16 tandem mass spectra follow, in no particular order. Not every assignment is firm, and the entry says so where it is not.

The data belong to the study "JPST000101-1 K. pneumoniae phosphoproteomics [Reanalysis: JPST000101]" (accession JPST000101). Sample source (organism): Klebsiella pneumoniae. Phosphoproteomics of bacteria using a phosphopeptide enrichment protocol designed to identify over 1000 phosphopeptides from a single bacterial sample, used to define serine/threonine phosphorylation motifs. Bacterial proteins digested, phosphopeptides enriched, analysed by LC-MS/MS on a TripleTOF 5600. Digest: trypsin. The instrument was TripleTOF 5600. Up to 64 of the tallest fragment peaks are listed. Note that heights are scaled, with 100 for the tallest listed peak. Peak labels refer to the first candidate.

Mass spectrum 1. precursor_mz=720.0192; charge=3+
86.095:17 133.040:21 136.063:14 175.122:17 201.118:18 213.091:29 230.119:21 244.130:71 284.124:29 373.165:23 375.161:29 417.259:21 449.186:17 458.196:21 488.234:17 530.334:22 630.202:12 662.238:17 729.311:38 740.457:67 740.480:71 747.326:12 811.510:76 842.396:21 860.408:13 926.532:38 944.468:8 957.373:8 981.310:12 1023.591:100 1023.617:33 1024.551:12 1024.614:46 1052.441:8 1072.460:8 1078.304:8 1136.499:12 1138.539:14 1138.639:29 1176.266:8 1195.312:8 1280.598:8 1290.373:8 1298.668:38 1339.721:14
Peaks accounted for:
ion	m/z
y1	175.122
y4	530.334
y6	740.457
y7	811.510
y8	926.532
y9	1023.591
y10	1138.639
y11	1298.668
b3	373.165
b7	747.326
b8	860.408
b7-H2O	729.311
b8-H2O	842.396
a2	244.130
internal-PDA	284.124
L/I immonium	86.095
Best match: (cam)-DVTTGDTLC(cam)DPDAPIILER - 35%
Neutral mass: 2157.036 Da

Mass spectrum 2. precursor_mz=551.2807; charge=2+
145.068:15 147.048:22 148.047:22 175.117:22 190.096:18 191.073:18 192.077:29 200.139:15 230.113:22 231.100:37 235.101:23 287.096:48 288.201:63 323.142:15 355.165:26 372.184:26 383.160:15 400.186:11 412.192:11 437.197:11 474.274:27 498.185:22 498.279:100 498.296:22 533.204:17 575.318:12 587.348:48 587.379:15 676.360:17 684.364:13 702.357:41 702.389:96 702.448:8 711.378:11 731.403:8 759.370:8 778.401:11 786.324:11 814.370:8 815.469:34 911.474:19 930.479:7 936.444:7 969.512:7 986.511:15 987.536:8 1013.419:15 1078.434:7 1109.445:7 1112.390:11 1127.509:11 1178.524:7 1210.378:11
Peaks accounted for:
ion	m/z
y1	175.117
y2	288.201
y4	474.274
y5	587.348
y6	702.389
y7	815.469
y9	986.511
b3	287.096
b4	400.186
b8	814.370
y6-H2O	684.364
y9-NH3	969.512
b4-NH3	383.160
b5-NH3	498.185
Best match: N(deam)GNIDLADLR - 70%; else NGN(deam)IDLADLR - 25%
Too few site-determining ions to place the modification firmly.
Neutral mass: 1100.547 Da

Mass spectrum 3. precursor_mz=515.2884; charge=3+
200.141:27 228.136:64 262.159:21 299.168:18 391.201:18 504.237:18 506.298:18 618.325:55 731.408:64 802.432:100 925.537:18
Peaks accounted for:
ion	m/z
y3	391.201
y5	618.325
y6	731.408
y7	802.432
internal-NL-CO	200.141
internal-NL	228.136
Best match: AVMGRNLALNIESR - 70%
Neutral mass: 1542.843 Da

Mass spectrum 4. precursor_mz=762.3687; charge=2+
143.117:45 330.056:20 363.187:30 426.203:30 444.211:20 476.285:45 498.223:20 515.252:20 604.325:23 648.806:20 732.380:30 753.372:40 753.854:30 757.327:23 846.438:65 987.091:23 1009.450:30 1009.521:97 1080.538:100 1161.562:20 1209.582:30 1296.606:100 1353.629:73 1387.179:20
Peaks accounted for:
ion	m/z
y3	363.187
y5	604.325
y6	732.380
y7	846.438
y9	1080.538
y10	1209.582
y11	1296.606
y11^2	648.806
y12	1353.629
b4	444.211
b5	515.252
b10	1161.562
b4-H2O	426.203
a1	143.117
p-H2O^2	753.372
p-NH3^2	753.854
Best match: (cam)-IGSEAYNQQLSEK - 85%
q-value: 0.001
Neutral mass: 1522.723 Da

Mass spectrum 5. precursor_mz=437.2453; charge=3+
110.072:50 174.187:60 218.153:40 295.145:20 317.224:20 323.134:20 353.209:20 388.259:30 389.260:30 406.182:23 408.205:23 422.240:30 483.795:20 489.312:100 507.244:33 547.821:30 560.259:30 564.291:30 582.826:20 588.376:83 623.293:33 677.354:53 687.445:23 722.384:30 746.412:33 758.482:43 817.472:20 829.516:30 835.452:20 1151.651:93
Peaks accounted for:
ion	m/z
y2	218.153
y3	317.224
y4	388.259
y5	489.312
y6	588.376
y7	687.445
y8	758.482
y9	829.516
y10^2	483.795
y12^2	547.821
y13	1151.651
b7	623.293
H immonium	110.072
Best match: (cam)-TGGAHAAVVTAVAK - 75%
Neutral mass: 1308.714 Da

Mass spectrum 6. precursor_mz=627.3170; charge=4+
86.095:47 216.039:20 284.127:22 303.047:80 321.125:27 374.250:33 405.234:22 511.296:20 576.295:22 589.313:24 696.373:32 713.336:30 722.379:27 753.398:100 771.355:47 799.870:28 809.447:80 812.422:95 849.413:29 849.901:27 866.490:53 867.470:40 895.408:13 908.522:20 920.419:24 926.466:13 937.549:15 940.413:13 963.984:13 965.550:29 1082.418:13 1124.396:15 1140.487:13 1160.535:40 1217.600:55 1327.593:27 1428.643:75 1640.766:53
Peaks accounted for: none
Best match: unknown
Neutral mass: 2505.239 Da

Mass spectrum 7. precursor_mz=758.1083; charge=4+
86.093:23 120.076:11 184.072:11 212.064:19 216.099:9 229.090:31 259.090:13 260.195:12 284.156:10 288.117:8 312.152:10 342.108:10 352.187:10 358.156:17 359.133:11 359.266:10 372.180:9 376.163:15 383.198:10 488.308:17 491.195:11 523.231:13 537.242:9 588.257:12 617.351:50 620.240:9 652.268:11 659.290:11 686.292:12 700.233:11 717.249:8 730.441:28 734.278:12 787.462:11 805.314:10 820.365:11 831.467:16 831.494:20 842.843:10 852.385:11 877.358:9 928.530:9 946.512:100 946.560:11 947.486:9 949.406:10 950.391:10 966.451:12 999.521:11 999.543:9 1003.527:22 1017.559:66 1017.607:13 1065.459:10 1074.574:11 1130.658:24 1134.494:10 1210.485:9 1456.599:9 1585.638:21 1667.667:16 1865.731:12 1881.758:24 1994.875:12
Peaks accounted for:
ion	m/z
y2	260.195
y3	359.266
y4	488.308
y5	617.351
y6	730.441
y7	831.494
y8	946.512
y9	1017.559
b2	229.090
b3	376.163
b4	491.195
b5	620.240
b6	734.278
b7	805.314
b13	1585.638
b14^2	842.843
b16^2	950.391
y9-H2O	999.543
b2-NH3	212.064
b3-H2O	358.156
b3-NH3	359.133
b6-NH3	717.249
b14-NH3	1667.667
b15-H2O^2	877.358
b16-H2O	1881.758
b17-H2O	1994.875
internal-SQ	216.099
internal-LEE	372.180
internal-H(cam)NDV	523.231
internal-DIH(cam)N	537.242
Best match: NNFDENAEDIH(cam)NDVSQLADTLEEVLK - 40%; else NNFDENAE(cam)DIHNDVSQLADTLEEVLK - 20%; else NNFDENAEDIHND(cam)VSQLADTLEEVLK - 5%; else NNFDENAED(cam)IHNDVSQLADTLEEVLK - 5%
Too few site-determining ions to place the modification firmly.
Neutral mass: 3028.404 Da

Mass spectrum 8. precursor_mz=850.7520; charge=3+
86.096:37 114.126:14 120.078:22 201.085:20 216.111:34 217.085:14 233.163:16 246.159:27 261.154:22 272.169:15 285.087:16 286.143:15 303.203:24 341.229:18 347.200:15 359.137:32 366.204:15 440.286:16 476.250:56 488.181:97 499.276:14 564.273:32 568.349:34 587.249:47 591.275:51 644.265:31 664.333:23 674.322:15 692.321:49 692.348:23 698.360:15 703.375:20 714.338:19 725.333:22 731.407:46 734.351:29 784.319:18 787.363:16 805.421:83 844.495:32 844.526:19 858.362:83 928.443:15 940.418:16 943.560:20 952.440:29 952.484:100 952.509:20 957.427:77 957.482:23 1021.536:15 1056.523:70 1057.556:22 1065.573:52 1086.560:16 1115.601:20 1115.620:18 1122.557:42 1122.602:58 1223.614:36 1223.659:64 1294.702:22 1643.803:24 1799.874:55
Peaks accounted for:
ion	m/z
y2	246.159
y3	347.200
y4	476.250
y5	591.275
y6	692.321
y8	952.484
y9	1065.573
y10	1122.557
y11	1223.614
b2	359.137
b3	488.181
b4	587.249
b5	644.265
b7	858.362
b8	957.427
y6-H2O	674.322
b6-H2O	725.333
a1	216.111
internal-TD	217.085
internal-EVG	286.143
L/I immonium	86.096
F immonium	120.078
Best match: (cam)-WDEVGVDVVAEATGIFLTDETAR - 75%
Neutral mass: 2549.234 Da

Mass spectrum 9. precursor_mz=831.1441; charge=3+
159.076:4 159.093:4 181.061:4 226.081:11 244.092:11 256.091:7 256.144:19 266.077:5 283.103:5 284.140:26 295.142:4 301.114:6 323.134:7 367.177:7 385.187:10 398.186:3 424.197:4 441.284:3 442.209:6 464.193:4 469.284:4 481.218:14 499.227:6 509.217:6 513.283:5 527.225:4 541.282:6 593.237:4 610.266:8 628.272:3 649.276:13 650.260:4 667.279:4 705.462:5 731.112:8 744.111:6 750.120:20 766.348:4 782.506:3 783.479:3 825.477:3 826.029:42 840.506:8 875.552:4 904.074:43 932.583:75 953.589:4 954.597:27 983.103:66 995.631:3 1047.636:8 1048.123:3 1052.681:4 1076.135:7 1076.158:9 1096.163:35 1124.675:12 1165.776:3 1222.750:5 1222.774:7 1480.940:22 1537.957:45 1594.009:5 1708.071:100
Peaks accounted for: none
Best match: none found
Neutral mass: 2490.410 Da

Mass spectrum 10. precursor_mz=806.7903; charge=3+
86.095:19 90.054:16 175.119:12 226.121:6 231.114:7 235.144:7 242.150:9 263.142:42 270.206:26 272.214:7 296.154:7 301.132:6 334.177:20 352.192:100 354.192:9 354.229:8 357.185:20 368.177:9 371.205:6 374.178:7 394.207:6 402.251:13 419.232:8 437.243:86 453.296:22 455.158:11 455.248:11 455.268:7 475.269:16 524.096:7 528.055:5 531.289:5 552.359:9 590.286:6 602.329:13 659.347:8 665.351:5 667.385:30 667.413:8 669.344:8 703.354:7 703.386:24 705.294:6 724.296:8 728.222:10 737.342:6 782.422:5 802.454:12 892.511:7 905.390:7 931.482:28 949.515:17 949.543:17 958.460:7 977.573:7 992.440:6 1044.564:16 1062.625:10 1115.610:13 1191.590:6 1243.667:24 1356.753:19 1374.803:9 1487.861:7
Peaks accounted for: none
Best match: no peptide assigned
Neutral mass: 2417.349 Da

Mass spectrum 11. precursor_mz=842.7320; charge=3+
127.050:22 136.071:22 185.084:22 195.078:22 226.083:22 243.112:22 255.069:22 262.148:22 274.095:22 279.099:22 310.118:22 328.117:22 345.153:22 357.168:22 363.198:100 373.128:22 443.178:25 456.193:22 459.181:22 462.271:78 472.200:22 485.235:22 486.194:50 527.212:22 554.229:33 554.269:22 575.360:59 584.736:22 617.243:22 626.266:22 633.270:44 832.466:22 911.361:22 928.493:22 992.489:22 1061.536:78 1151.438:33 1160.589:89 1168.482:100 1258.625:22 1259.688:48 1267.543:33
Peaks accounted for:
ion	m/z
y2	262.148
y3	363.198
y4	462.271
y5	575.360
y7	832.466
y9	1061.536
y10	1160.589
y11	1259.688
b2	243.112
b5	486.194
b6	633.270
b8	911.361
b10	1168.482
b11	1267.543
y8-H2O	928.493
b2-NH3	226.083
b10-NH3	1151.438
internal-YD	279.099
internal-FYDQ	554.229
Best match: (cam)-NAGGEFYDQEVVVDNEQLVTSR - 65%
Neutral mass: 2525.174 Da

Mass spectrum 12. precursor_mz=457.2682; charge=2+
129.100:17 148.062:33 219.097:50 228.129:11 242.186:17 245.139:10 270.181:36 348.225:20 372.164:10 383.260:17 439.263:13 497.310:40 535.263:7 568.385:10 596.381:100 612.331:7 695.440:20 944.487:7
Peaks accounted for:
ion	m/z
y1	148.062
y2	219.097
b2	270.181
b3	383.260
b4	497.310
b5	596.381
b6	695.440
a1	129.100
a2	242.186
a5	568.385
Best match: (cam)-VIINVVAE - 40%
Neutral mass: 912.522 Da

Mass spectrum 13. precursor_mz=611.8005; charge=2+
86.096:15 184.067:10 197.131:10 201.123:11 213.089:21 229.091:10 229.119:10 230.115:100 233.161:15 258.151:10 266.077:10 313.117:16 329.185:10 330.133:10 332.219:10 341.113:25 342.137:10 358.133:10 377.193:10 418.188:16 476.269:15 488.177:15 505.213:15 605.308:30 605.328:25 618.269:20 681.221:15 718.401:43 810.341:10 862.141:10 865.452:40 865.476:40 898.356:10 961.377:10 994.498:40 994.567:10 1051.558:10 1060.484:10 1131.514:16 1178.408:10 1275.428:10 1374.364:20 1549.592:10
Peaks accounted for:
ion	m/z
y4	476.269
y5	605.308
y6	718.401
y7	865.476
y8	994.498
b2	229.091
b3	358.133
b4	505.213
b3-NH3	341.113
b4-NH3	488.177
a3	330.133
L/I immonium	86.096
Best match: (cam)-NGEFIEVTEK - 55%
Neutral mass: 1221.586 Da

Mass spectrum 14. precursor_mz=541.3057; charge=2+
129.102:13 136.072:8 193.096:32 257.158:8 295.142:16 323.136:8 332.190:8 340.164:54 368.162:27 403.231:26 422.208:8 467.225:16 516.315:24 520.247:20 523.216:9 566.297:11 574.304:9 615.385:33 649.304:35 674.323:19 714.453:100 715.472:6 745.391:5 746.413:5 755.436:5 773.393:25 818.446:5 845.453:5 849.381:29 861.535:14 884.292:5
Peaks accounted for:
ion	m/z
y3	332.190
y4	403.231
y5	516.315
y6	615.385
y7	714.453
b2	368.162
b3	467.225
b4	566.297
y1-H2O	129.102
a1	193.096
a2	340.164
Best match: (cam)-YFVVIAGQK - 70%
Neutral mass: 1080.597 Da

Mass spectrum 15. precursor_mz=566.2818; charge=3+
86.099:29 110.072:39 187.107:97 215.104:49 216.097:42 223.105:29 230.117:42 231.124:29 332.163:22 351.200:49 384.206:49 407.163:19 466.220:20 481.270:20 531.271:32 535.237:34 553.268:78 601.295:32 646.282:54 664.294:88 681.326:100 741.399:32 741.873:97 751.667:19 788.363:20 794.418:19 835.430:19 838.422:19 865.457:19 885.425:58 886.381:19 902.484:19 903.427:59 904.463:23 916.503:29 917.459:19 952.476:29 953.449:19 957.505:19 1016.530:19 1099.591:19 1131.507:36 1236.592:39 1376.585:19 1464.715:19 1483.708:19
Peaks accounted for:
ion	m/z
y3	351.200
y5	553.268
y6	681.326
y7	794.418
y8	865.457
y9	952.476
y11	1236.592
y13^2	741.873
b2	215.104
b8	903.427
b9	1016.530
y6-NH3	664.294
y6-H2O^2	332.163
y13-H2O	1464.715
b8-H2O	885.425
a2	187.107
internal-FVH	384.206
L/I immonium	86.099
H immonium	110.072
Best match: DVFVHFSAIQSN(deam)GFK - 98%
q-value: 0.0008
Neutral mass: 1695.824 Da

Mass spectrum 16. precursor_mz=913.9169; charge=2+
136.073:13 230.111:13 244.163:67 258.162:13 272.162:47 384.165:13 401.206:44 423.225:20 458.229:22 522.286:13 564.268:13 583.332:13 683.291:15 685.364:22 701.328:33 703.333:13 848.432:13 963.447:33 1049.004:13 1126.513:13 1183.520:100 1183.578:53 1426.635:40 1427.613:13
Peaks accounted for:
ion	m/z
y3	423.225
y4	522.286
y5	685.364
y6	848.432
y7	963.447
y8	1126.513
y9	1183.520
y11	1426.635
b2	272.162
b3	401.206
b4	458.229
b6	701.328
a2	244.163
Y immonium	136.073
Best match: (cam)-TLEGWGYDYYVFEK - 75%
Neutral mass: 1825.819 Da